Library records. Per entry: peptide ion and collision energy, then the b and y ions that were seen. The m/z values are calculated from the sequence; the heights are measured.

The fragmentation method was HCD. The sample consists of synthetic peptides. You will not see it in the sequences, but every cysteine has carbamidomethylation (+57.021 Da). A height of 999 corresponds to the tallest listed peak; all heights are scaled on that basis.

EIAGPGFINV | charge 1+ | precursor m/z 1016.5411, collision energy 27
232.129	40	y2
345.213	50	y3
371.193	20	b4
468.245	10	b5
492.282	30	y4
525.267	100	b6
646.356	929	y6
672.335	749	b7
703.377	999	y7
774.414	450	y8
785.419	519	b8
887.499	10	y9
899.462	130	b9

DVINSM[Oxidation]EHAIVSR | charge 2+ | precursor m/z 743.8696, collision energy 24
175.119	100	y1
215.103	350	b2
262.151	300	y2
328.187	170	b3
361.219	460	y3
442.230	80	b4
474.303	200	y4
523.258	140	y9^2
529.262	70	b5
545.341	200	y5
580.280	749	y10^2
636.822	999	y11^2
682.399	220	y6
686.356	310	y12^2
805.340	30	b7
811.442	140	y7
942.399	100	b8
958.477	120	y8
1013.436	140	b9
1045.510	280	y9
1126.520	280	b10
1159.552	420	y10
1225.588	210	b11
1272.636	70	y11
1312.620	40	b12

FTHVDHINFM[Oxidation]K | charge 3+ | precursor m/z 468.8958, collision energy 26
147.113	80	y1
249.123	250	b2
294.148	60	y2
334.675	70	y5^2
369.172	250	b6^2
386.182	869	b3
403.205	100	y6^2
425.714	60	b7^2
441.217	100	y3
460.718	100	y7^2
482.735	170	b8^2
485.251	30	b4
510.253	270	y8^2
555.260	380	y4
556.270	200	b9^2
578.782	999	y9^2
600.278	60	b5
629.306	340	y10^2
668.344	130	y5
737.337	200	b6
805.403	30	y6
850.421	10	b7
920.429	70	y7
964.464	20	b8
1019.498	30	y8

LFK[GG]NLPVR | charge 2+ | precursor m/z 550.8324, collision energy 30
175.119	270	y1
261.160	160	b2
274.187	40	y2
371.240	769	y3
420.756	370	y6^2
484.324	250	y4
494.290	819	y7^2
503.298	320	b3
598.367	899	y5
730.425	909	b5
840.505	999	y6
926.546	30	b7
987.573	210	y7

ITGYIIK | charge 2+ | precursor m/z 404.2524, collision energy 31
147.113	160	y1
215.139	130	b2
260.197	370	y2
373.281	140	y3
435.224	370	b4
536.344	40	y4
548.308	80	b5
593.366	470	y5
694.413	999	y6

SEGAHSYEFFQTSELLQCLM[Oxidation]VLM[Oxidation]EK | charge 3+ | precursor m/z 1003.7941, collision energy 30
147.113	160	y1
217.082	170	b2
276.155	120	y2
423.191	999	y3
482.199	90	b5
504.707	70	b9^2
536.275	659	y4
569.231	170	b6
578.241	160	b10^2
635.343	430	y5
642.270	380	b11^2
692.794	310	b12^2
732.295	90	b7
782.379	390	y6
800.831	160	b14^2
857.373	80	b15^2
861.337	579	b8
895.463	310	y7
1008.406	819	b9
1055.493	679	y8
1155.474	649	b10
1183.552	569	y9
1283.533	420	b11
1296.636	310	y10
1384.580	70	b12
1600.655	180	b14